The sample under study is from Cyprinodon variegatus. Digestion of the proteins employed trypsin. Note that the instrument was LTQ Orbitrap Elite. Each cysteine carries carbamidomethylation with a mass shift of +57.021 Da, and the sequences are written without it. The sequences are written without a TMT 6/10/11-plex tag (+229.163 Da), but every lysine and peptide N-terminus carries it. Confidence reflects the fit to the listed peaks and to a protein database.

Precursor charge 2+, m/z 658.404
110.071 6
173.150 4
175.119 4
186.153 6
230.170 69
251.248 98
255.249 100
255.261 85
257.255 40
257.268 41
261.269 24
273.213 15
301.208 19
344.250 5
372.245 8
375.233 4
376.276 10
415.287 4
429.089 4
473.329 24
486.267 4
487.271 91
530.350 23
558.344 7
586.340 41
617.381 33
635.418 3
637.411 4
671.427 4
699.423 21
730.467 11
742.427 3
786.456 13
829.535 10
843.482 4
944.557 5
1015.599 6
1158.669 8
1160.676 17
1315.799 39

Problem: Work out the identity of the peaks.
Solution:
y1 +K	376.276
y2 +P	473.329
y3 +G	530.350
y4 +S	617.381
y5 +I	730.467
y6 +V	829.535
y7 +D	944.557
y8 +A	1015.599
b1 +A	301.208
b2 +A	372.245
b3 +D	487.271
b4 +V	586.340
b5 +I	699.423
b6 +S	786.456
b7 +G	843.482
a1	273.213
a2	344.250
a4	558.344
a5	671.427
p	1315.799
cleaved tag	230.170

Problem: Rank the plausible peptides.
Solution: AADVISGPK
Reliability: 99%
Next best: none in contention